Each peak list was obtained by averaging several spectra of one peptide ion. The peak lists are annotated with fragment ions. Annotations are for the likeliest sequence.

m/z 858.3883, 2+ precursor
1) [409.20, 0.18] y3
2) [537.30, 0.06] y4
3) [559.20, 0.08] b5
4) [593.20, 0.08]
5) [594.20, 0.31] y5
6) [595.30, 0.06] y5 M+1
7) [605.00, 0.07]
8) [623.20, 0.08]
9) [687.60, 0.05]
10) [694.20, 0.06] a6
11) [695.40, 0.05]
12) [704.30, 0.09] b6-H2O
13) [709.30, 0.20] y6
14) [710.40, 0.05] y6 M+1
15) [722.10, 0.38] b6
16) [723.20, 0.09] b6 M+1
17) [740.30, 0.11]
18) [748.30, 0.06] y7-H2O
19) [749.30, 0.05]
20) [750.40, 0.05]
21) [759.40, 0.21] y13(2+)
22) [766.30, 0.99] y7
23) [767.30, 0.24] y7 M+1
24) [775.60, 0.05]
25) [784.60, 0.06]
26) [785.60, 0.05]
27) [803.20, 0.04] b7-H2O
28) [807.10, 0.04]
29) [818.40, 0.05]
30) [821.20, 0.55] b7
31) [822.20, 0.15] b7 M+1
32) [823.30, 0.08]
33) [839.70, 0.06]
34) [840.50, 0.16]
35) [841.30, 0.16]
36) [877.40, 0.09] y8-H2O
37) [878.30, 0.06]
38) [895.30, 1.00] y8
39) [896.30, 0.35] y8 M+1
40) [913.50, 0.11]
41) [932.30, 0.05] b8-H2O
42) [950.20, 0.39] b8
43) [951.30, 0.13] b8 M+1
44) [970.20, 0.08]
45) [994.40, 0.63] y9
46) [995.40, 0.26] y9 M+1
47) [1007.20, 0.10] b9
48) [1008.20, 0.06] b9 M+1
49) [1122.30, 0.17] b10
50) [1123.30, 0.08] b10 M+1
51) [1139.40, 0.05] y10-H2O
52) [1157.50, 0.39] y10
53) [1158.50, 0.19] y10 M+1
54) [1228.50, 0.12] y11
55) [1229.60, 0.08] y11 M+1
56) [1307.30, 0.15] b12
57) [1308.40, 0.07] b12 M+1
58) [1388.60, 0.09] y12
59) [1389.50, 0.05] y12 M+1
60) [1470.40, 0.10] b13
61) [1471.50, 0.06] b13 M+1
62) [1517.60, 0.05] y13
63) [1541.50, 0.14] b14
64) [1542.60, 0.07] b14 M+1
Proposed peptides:
* VVEC[+57.0215]AYVEGDGQYAR | very strong, 99%
Chemical formula: C73H110N20O26S
Protein: Malate dehydrogenase (mdh, P61889)
Species: Escherichia coli

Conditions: The material is from Escherichia coli. MS/MS fragmentation: CID. Fragment tolerance: 0.5 m/z.